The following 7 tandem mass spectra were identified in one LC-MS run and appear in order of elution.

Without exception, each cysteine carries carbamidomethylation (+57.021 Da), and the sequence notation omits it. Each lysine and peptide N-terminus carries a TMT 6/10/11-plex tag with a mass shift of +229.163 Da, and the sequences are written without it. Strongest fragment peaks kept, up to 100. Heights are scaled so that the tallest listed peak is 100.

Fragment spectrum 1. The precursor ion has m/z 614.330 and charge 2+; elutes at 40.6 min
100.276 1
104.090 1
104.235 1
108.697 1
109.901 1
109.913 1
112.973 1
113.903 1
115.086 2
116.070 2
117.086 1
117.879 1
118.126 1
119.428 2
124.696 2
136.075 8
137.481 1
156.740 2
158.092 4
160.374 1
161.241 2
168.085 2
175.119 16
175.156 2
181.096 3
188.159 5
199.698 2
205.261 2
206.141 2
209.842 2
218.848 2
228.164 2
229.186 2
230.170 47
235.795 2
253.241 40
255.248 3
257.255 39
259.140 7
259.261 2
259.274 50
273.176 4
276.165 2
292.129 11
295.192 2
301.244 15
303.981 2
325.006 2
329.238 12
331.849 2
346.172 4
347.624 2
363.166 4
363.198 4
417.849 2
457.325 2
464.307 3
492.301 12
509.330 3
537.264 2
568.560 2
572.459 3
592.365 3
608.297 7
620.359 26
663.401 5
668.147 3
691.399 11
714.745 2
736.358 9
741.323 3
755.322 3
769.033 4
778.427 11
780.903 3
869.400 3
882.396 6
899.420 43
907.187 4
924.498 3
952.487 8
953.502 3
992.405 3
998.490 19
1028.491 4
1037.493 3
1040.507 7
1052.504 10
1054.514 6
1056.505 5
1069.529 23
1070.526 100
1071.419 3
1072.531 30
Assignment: VYQASSSTR (confident)
Chemical formula: C49[13C]4H87N14[15N]O18; Bond coverage: 8 of 8; From protein: Myeloid leukemia factor 1 (MGAL_10B001695, A0A8B6BGN5); Organism: Mytilus galloprovincialis; Observed mass: 1226.645 Da
Peaks accounted for:
mz,ion
136.075,Imm-Y
158.092,y1-NH3
175.119,y1
230.170,whole tag
259.140,y2-NH3
276.165,y2
301.244,a1
329.238,b1
346.172,y3-NH3
363.166,YQA internal
363.198,y3
464.307,a2
492.301,b2
537.264,y5
592.365,a3
608.297,y6
620.359,b3
663.401,a4
691.399,b4
736.358,y7
778.427,b5
882.396,y8-NH3
899.420,y8
924.498,a7
952.487,b7

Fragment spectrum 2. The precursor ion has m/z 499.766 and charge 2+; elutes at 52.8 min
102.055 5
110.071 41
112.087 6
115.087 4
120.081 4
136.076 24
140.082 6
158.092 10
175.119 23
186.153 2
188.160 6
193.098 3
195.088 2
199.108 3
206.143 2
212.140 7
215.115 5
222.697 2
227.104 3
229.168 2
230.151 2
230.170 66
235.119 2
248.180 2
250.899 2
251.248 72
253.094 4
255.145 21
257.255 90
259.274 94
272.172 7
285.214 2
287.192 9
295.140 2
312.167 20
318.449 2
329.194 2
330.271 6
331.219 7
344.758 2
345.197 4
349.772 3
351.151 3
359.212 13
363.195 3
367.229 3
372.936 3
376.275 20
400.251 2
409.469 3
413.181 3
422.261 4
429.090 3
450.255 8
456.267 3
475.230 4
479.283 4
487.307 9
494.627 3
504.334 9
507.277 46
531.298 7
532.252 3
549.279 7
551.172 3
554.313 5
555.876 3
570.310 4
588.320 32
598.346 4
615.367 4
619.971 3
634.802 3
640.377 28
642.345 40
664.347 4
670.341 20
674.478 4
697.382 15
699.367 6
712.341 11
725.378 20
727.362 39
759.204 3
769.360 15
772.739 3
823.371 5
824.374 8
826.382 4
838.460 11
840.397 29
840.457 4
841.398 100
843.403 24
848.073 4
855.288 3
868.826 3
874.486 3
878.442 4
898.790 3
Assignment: GYGYGPR (confident)
Chemical formula: C43[13C]4H68N11[15N]O12; Bond coverage: 6 of 6; From protein: Epidermal growth factor receptor kinase substrate 8 (MGAL_10B049922, A0A8B6GM96); Organism: Mytilus galloprovincialis; Observed mass: 997.517 Da
Peaks accounted for:
mz,ion
112.087,Imm-R-NH3
136.076,Imm-Y
158.092,y1-NH3
175.119,y1
230.170,whole tag
255.145,y2-NH3
272.172,y2
287.192,b1
312.167,y3-NH3
329.194,y3
422.261,a2
450.255,b2
475.230,y4-NH3
479.283,a3
507.277,b3
532.252,y5-NH3
549.279,y5
642.345,a4
670.341,b4
699.367,a5
712.341,y6
727.362,b5

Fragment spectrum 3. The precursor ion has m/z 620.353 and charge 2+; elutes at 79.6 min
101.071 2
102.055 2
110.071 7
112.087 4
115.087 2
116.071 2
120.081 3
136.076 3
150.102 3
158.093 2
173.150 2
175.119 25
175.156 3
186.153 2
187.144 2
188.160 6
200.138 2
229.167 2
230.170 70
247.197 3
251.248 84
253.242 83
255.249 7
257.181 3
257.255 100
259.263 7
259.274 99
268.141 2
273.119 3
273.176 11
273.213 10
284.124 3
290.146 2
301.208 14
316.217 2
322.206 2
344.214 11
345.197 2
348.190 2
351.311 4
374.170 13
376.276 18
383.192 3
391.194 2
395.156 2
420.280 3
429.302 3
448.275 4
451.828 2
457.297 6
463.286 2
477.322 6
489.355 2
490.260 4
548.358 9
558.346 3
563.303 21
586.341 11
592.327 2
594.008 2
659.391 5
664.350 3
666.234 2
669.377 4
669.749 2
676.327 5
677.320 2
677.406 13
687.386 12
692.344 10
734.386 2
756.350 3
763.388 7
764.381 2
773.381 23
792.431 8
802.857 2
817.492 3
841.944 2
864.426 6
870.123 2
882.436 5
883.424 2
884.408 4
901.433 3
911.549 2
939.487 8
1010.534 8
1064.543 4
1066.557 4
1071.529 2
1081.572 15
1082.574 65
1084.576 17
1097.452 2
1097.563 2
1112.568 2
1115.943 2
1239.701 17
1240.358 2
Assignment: AFDEATK (probable)
Chemical formula: C50[13C]8H92N10[15N]2O17; Bond coverage: 6 of 6; From protein: Medium-chain specific acyl-CoA dehydrogenase, mitochondrial (MGAL_10B094572, A0A8B6GGQ7); Organism: Mytilus galloprovincialis; Observed mass: 1238.691 Da
Peaks accounted for:
mz,ion
102.055,Imm-E
120.081,Imm-F
230.170,whole tag
273.213,a1
301.208,b1
376.276,y1
420.280,a2
448.275,b2
477.322,y2
548.358,y3
563.303,b3
659.391,y4-H2O
664.350,a4
677.406,y4
692.344,b4
763.388,b5
792.431,y5
864.426,b6
939.487,y6
1239.701,p

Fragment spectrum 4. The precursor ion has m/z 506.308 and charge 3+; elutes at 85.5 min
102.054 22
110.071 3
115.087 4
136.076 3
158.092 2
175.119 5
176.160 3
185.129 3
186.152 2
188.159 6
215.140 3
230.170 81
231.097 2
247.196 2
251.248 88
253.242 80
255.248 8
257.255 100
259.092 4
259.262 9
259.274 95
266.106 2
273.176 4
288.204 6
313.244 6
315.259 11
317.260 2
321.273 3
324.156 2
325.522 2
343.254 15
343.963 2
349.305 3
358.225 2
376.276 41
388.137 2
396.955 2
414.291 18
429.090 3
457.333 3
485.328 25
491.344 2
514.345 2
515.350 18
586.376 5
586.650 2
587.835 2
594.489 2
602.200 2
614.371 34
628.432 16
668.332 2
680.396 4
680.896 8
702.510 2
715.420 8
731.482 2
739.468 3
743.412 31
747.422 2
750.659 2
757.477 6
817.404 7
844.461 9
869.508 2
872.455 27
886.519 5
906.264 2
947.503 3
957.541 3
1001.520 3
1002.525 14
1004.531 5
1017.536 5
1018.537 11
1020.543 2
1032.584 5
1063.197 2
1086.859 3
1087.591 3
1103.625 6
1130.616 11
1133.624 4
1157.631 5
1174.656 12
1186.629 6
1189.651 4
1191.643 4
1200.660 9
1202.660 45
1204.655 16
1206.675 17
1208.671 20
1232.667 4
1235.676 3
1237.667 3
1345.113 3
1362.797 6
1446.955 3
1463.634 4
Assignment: LAAEEELRK (confident)
Chemical formula: C61[13C]8H119N15[15N]2O20; Bond coverage: 7 of 8; From protein: IF rod domain-containing protein (MGAL_10B045472, A0A8B6FYZ0); Organism: Mytilus galloprovincialis; Observed mass: 1515.902 Da
Peaks accounted for:
mz,ion
102.054,Imm-E
230.170,whole tag
315.259,a1
343.254,b1
376.276,y1
388.137,EEE internal
414.291,b2
457.333,a3
485.328,b3
515.350,y2-NH3
586.376,a4
587.835,y8++
614.371,b4
628.432,y3-NH3
715.420,a5
743.412,b5
757.477,y4-NH3
844.461,a6
872.455,b6
886.519,y5-NH3
1032.584,y6
1103.625,y7
1157.631,y8-NH3
1174.656,y8

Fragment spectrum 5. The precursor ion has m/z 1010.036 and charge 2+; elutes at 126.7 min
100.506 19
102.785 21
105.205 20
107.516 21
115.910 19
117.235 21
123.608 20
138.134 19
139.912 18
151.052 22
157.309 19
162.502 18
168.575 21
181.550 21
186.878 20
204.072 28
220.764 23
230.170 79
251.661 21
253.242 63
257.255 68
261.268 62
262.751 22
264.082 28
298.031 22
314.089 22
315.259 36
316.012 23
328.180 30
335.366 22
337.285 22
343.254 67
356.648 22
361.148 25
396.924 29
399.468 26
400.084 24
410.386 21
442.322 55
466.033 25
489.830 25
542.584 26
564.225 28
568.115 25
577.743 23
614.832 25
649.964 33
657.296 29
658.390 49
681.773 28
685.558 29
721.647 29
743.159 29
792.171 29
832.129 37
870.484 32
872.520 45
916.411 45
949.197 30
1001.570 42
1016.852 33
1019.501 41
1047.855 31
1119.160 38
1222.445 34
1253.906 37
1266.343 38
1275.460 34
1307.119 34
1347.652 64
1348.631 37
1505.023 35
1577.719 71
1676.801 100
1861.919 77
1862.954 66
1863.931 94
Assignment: LVTETVEACEPTSVVR (probable)
Chemical formula: C83[13C]4H148N21[15N]O30S; Bond coverage: 6 of 15; From protein: 3'(2'),5'-bisphosphate nucleotidase 1 (MGAL_10B044150, A0A8B6HIA5); Organism: Mytilus galloprovincialis; Observed mass: 2018.057 Da
Peaks accounted for:
mz,ion
230.170,whole tag
315.259,a1
343.254,b1
442.322,b2
658.390,y6
872.520,b6
1001.570,b7
1347.652,y12
1577.719,y14
1676.801,y15

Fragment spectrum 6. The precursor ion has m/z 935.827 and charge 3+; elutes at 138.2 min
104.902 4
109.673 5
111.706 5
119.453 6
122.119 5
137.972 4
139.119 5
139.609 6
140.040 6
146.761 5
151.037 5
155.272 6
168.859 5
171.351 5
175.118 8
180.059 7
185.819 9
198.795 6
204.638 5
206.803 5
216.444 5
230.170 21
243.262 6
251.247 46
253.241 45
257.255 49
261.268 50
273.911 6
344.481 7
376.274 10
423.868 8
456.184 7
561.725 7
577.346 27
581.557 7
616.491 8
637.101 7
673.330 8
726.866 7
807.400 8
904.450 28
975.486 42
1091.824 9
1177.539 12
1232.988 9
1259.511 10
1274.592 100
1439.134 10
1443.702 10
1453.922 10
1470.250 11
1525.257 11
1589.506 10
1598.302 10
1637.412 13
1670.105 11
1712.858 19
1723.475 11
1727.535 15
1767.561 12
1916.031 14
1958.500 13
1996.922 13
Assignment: EDKGTGVVTSVPSDAPDDFAALR (probable)
Chemical formula: C116[13C]8H199N29[15N]2O42; Bond coverage: 7 of 22; From protein: leucine--tRNA ligase (MGAL_10B060990, A0A8B6HAP3); Organism: Mytilus galloprovincialis; Observed mass: 2804.459 Da
Peaks accounted for:
mz,ion
175.118,y1
230.170,whole tag
577.346,y5
807.400,y7
904.450,y8
975.486,y9
1177.539,y11
1274.592,y12

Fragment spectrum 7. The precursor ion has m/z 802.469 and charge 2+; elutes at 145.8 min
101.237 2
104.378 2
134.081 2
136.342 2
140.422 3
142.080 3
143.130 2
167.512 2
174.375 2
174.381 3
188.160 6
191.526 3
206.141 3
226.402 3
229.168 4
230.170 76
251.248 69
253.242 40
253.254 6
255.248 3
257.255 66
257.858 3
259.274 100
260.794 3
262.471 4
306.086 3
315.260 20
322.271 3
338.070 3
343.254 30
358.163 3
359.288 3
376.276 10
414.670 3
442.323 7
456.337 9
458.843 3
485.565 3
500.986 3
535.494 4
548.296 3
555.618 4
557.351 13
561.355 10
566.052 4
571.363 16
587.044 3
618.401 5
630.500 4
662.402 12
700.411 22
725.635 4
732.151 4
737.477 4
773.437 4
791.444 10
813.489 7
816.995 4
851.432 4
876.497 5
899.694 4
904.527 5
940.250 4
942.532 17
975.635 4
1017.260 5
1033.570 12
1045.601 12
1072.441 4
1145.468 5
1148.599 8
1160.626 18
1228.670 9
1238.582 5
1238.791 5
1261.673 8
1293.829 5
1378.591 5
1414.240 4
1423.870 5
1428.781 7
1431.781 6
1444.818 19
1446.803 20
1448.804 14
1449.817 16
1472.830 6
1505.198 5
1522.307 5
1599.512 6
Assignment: LLDELETGQK (confident)
Chemical formula: C65[13C]8H124N14[15N]2O23; Bond coverage: 8 of 9; Observed mass: 1602.923 Da
Peaks accounted for:
mz,ion
230.170,whole tag
315.260,a1
343.254,b1
358.163,LDE internal
376.276,y1
456.337,b2
561.355,y3
571.363,b3
662.402,y4
700.411,b4
773.437,y5-H2O
791.444,y5
813.489,b5
904.527,y6
942.532,b6
1033.570,y7
1148.599,y8
1228.670,b9
1261.673,y9

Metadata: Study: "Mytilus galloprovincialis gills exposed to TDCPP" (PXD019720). This one is from Mytilus galloprovincialis. Recorded for this sample: run type: fraction series; material: gills; mixed conditions: control, solvent control (acetone) and TDCPP 10 µg/L at 7 and 28 days; extract: high pH reversed-phase peptide fraction; fraction: fraction 3. The sample was digested using trypsin. MS/MS acquired on LTQ Orbitrap Elite.